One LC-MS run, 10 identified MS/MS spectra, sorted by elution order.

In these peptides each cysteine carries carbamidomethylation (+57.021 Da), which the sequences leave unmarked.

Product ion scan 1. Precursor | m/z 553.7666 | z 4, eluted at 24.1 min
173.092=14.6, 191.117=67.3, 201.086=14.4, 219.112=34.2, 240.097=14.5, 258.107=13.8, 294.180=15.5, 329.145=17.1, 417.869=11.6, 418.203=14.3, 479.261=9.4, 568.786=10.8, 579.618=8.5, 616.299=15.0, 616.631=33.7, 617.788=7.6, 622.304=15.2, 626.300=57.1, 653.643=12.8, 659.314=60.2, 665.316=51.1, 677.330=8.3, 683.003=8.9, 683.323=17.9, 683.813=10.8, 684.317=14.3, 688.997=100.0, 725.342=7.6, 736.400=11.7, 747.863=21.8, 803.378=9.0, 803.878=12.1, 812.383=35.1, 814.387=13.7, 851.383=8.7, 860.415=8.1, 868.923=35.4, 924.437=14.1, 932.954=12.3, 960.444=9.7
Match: FAEQIEKDDREDKENAFK
Reliability: near certain
Calculated mass: 2211.0444 Da
Protein match: DNA (cytosine-5)-methyltransferase 1 (DNMT1, P26358)
Protein positions: 632-649
Fragment assignments: {"173.092": "internal AE-CO", "191.117": "a2", "201.086": "internal AE", "219.112": "b2", "240.097": "internal EQ-H2O", "258.107": "internal EQ", "294.180": "y2", "329.145": "internal AEQ", "417.869": "y10 3+", "418.203": "y10 3+ isotope", "479.261": "y4", "568.786": "y9 2+", "579.618": "y14 3+", "617.788": "y10-NH3 2+", "622.304": "y15 3+", "626.300": "y10 2+", "665.316": "y16 3+", "683.813": "y11 2+", "684.317": "y11 2+ isotope", "688.997": "y17 3+", "736.400": "y6", "747.863": "y12 2+", "803.378": "y13-H2O 2+", "803.878": "y13-H2O 2+ isotope", "812.383": "y13 2+", "860.415": "y14-NH3 2+", "868.923": "y14 2+", "932.954": "y15 2+"}

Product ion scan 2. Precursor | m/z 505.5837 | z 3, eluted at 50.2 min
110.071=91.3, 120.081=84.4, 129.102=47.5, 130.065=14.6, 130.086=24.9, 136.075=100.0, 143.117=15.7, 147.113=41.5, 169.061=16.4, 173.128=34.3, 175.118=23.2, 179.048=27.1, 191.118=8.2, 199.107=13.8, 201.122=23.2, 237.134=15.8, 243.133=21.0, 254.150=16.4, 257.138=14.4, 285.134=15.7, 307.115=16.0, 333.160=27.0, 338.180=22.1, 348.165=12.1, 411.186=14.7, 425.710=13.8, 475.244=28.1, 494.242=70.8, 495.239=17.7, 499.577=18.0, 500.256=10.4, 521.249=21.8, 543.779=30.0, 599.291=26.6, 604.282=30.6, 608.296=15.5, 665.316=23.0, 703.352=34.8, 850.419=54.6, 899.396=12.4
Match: EGLEVHFVEHYR
Reliability: near certain
Calculated mass: 1513.7314 Da
Protein match: Lon protease homolog, mitochondrial (LONP1, P36776)
Protein positions: 929-940
Fragment assignments: {"110.071": "imm(H)", "120.081": "imm(F)", "136.075": "imm(Y)", "169.061": "b2-H2O", "175.118": "y1", "237.134": "internal VH", "243.133": "internal LE", "257.138": "internal HF-CO", "285.134": "internal HF", "333.160": "b6 2+", "338.180": "y2", "411.186": "b4-H2O", "425.710": "y6 2+", "475.244": "y3", "494.242": "y7 2+", "499.577": "precursor-H2O 3+", "543.779": "y8 2+", "599.291": "y9-H2O 2+", "604.282": "y4", "608.296": "y9 2+", "665.316": "b6", "703.352": "y5", "850.419": "y6"}

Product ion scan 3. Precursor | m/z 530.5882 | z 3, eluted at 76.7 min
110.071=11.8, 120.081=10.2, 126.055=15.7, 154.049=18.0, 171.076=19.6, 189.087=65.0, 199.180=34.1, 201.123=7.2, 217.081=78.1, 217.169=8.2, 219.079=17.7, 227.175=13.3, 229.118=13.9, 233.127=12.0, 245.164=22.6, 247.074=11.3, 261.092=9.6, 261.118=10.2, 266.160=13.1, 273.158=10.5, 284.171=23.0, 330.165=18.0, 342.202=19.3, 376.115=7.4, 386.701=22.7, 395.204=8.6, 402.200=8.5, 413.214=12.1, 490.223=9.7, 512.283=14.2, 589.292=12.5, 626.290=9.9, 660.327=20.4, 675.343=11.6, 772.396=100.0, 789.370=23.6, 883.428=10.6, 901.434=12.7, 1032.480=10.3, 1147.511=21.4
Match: SEILDMEPYVEHK
Reliability: near certain
Calculated mass: 1588.7443 Da
Protein match: Ubiquitin carboxyl-terminal hydrolase 48 (USP48, Q86UV5)
Protein positions: 318-330
Fragment assignments: {"110.071": "imm(H)", "189.087": "a2", "199.180": "internal IL-CO", "201.123": "internal LD-CO", "217.081": "b2", "219.079": "internal DM-CO", "227.175": "internal IL", "229.118": "internal LD", "247.074": "internal DM", "266.160": "y2-H2O", "284.171": "y2", "330.165": "b3", "342.202": "internal ILD", "376.115": "internal DME", "386.701": "y6 2+", "395.204": "y3-H2O", "413.214": "y3", "512.283": "y4", "626.290": "internal PYVEH", "675.343": "y5", "772.396": "y6", "883.428": "y7-H2O", "901.434": "y7", "1032.480": "y8", "1147.511": "y9"}

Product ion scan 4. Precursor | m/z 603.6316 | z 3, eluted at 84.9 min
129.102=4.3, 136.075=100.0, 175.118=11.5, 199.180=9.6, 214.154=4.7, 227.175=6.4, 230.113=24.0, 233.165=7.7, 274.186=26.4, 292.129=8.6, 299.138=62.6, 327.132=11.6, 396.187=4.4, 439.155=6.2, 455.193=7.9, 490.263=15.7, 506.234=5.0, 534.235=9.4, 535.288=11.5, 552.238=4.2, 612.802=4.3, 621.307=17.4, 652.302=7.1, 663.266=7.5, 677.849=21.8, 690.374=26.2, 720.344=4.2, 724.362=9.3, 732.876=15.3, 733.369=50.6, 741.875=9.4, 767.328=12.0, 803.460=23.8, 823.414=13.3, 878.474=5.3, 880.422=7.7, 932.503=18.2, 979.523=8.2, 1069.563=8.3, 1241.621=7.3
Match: YYQLGDHELSLSEVR
Reliability: near certain
Calculated mass: 1807.8741 Da
Protein match: DnaJ homolog subfamily C member 3 (DNAJC3, Q13217)
Protein positions: 232-246
Fragment assignments: {"136.075": "imm(Y)", "175.118": "y1", "274.186": "y2", "292.129": "internal YQ", "299.138": "a2", "327.132": "b2", "439.155": "internal GDHE", "455.193": "b3", "490.263": "y4", "535.288": "y9 2+", "612.802": "y11-NH3 2+", "621.307": "y11 2+", "677.849": "y12 2+", "690.374": "y6", "732.876": "y13-H2O 2+", "733.369": "y13-NH3 2+", "741.875": "y13 2+", "803.460": "y7", "823.414": "y14 2+", "932.503": "y8", "1069.563": "y9", "1241.621": "y11"}

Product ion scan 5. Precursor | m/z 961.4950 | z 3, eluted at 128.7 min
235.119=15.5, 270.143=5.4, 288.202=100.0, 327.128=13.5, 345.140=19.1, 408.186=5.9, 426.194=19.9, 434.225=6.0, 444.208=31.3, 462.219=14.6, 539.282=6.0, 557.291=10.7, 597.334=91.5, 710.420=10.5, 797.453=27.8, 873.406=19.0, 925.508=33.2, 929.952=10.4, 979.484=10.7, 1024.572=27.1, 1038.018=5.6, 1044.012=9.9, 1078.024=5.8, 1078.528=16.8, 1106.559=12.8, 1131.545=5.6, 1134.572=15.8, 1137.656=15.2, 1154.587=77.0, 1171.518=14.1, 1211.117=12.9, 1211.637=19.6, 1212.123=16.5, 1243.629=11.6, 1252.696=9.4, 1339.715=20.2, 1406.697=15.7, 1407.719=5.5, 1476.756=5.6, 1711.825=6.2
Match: SSTSVLPHTGYIYHSDIVQSLPPDLR
Reliability: near certain
Calculated mass: 2881.4610 Da
Protein match: U4/U6 small nuclear ribonucleoprotein Prp31 (PRPF31, Q8WWY3)
Protein positions: 263-288
Fragment assignments: {"235.119": "internal PH", "288.202": "y2", "345.140": "b4-H2O", "434.225": "a5", "444.208": "b5-H2O", "462.219": "b5", "557.291": "b6-H2O", "597.334": "y5", "710.420": "y6", "797.453": "y7", "873.406": "b16 2+", "925.508": "y8", "929.952": "b17 2+", "979.484": "b18 2+", "1024.572": "y9", "1078.024": "b20-H2O 2+", "1078.528": "b20-NH3 2+", "1134.572": "b21-H2O 2+", "1137.656": "y10", "1154.587": "y20 2+", "1211.117": "y21 2+", "1243.629": "b12", "1252.696": "y11", "1339.715": "y12", "1406.697": "b13", "1476.756": "y13"}

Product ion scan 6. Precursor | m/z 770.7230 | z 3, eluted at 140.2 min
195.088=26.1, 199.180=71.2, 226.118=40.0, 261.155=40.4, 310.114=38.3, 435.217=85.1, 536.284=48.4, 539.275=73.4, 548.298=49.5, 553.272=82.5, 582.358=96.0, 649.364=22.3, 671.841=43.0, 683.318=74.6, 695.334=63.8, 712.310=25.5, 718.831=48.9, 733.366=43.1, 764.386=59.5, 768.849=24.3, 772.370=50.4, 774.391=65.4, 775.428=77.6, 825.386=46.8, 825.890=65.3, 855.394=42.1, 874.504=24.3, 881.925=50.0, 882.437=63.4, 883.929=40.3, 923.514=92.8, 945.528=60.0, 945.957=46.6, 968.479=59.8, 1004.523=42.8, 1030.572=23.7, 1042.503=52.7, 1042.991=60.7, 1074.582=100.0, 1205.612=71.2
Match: LLGHDIDFGHMEAVNLLSSNK
Reliability: near certain
Calculated mass: 2309.1474 Da
Protein match: AP-2 complex subunit alpha-1 (AP2A1, O95782)
Protein positions: 67-87
Fragment assignments: {"195.088": "internal GH", "199.180": "a2", "261.155": "y2", "310.114": "internal GHD", "435.217": "y4", "536.284": "b5", "548.298": "y5", "553.272": "b10 2+", "649.364": "b6", "671.841": "y12 2+", "683.318": "b12 2+", "695.334": "y19 3+", "718.831": "b13 2+", "764.386": "b7", "775.428": "y7", "825.386": "b15 2+", "825.890": "b15 2+ isotope", "874.504": "y8", "881.925": "b16 2+", "945.528": "y9", "968.479": "b9", "1042.503": "y19 2+", "1074.582": "y10", "1205.612": "y11"}

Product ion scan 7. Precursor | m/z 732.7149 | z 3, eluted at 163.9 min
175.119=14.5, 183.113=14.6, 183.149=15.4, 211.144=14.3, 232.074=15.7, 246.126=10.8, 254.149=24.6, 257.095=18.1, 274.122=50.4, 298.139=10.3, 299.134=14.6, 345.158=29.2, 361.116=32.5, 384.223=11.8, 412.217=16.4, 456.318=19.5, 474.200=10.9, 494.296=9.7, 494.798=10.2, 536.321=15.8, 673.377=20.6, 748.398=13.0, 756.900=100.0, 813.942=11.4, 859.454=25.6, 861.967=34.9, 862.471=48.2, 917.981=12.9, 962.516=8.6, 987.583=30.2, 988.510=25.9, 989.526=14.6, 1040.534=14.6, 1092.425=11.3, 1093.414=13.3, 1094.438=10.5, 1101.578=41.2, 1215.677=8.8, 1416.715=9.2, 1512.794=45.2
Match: ICAEPLPSNILEWHYVVR
Reliability: near certain
Calculated mass: 2195.1197 Da
Protein match: Ubiquitin-conjugating enzyme E2 J2 (UBE2J2, Q8N2K1)
Protein positions: 32-49
Fragment assignments: {"175.119": "y1", "183.149": "internal PL-CO", "211.144": "internal PL", "232.074": "internal CA", "246.126": "a2", "274.122": "b2", "298.139": "internal AEP", "299.134": "internal PSN", "345.158": "b3", "361.116": "internal CAE", "412.217": "internal LPSN", "474.200": "b4", "536.321": "y4", "673.377": "y5", "756.900": "y12 2+", "859.454": "y6", "861.967": "y14 2+", "862.471": "y14 2+ isotope", "917.981": "y15-NH3 2+", "1101.578": "y8", "1512.794": "y12"}

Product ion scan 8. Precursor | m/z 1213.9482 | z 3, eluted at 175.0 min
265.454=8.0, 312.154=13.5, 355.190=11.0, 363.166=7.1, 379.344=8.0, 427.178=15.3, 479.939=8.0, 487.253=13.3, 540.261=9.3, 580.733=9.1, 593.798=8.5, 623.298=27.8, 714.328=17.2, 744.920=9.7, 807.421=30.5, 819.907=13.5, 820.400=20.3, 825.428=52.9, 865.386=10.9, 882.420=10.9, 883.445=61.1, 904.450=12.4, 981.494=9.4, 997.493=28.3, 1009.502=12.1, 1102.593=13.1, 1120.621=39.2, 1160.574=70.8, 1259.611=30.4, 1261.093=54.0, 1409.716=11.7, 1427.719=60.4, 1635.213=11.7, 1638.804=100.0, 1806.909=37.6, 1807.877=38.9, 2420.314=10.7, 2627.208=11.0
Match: LAPDVDLTPVVPSAVNMNPAPNPAVYNPEAVNEPK
Reliability: very likely
Calculated mass: 3638.8290 Da
Protein match: Nuclear inhibitor of protein phosphatase 1 (PPP1R8, Q12972)
Protein positions: 297-331
Fragment assignments: {"312.154": "internal PDV", "427.178": "internal PDVD", "487.253": "y4", "540.261": "internal PDVDL", "807.421": "b8-H2O", "819.907": "y15 2+", "825.428": "b8", "883.445": "y8", "997.493": "y9", "1102.593": "b11-H2O", "1120.621": "b11", "1160.574": "y10", "1259.611": "y11", "1409.716": "y13-H2O", "1427.719": "y13", "1638.804": "y15", "1806.909": "y17"}

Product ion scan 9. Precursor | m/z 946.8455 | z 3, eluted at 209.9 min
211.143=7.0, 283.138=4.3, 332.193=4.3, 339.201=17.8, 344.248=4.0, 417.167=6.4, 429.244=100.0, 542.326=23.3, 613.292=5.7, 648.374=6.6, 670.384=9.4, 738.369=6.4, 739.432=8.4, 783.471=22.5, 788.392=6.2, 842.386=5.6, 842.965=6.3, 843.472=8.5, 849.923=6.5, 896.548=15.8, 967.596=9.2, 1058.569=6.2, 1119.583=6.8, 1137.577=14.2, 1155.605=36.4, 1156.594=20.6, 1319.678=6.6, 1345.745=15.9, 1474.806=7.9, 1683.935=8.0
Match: SSGGQPVGTASLIPLQSGSFALLQLPGQK
Reliability: very likely
Calculated mass: 2837.5287 Da
Protein match: MAX gene-associated protein (MGA, Q8IWI9)
Protein positions: 1925-1953
Fragment assignments: {"211.143": "internal IP", "283.138": "internal GQP", "332.193": "y3", "339.201": "internal PLQ", "417.167": "b5", "429.244": "y4", "542.326": "y5", "613.292": "b7", "670.384": "y6", "783.471": "y7", "842.386": "b10", "896.548": "y8", "967.596": "y9", "1137.577": "b13-H2O", "1155.605": "b13", "1345.745": "y13", "1683.935": "y16"}

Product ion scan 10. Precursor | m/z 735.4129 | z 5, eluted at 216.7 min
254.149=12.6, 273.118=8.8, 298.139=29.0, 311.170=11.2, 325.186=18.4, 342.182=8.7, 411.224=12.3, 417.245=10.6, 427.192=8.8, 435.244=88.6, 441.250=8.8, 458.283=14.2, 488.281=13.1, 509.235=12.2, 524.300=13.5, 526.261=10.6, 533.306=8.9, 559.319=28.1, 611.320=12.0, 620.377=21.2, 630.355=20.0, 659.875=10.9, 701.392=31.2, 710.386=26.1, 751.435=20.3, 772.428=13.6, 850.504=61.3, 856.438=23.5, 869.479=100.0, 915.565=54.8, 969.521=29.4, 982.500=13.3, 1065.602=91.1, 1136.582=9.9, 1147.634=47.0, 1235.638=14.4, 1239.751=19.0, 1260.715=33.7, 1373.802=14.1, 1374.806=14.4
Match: LGPVSPSLVPAEILPTAPMLVTGNPGVPVPAAAAAAAQK
Reliability: very likely
Calculated mass: 3672.0324 Da
Protein match: Muscleblind-like protein 1 (MBNL1, Q9NR56)
Protein positions: 137-175
Fragment assignments: {"254.149": "internal GPV", "273.118": "internal TGN", "298.139": "internal PAE", "311.170": "internal PAAA", "342.182": "internal PML", "411.224": "internal PAEI", "417.245": "y4", "435.244": "y10 2+", "441.250": "internal PMLV", "488.281": "y5", "533.306": "y12 2+", "559.319": "y6", "611.320": "internal PTAPML", "630.355": "y7", "659.875": "y15 2+", "701.392": "y8", "751.435": "b8", "772.428": "y9", "850.504": "b9", "869.479": "y10", "1065.602": "y12", "1147.634": "b12", "1260.715": "b13", "1373.802": "b14", "1374.806": "b14 isotope"}

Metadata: This sample is of Homo sapiens origin. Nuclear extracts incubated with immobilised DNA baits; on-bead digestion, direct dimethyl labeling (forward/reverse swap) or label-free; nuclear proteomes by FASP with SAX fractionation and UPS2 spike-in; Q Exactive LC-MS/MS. Sample details: strain: K562; treatment: none (nuclear proteome); extract: nuclear extract, FASP digest; method: label-free, SAX fractionation; fraction: SAX pH 4. Fragmentation = HCD.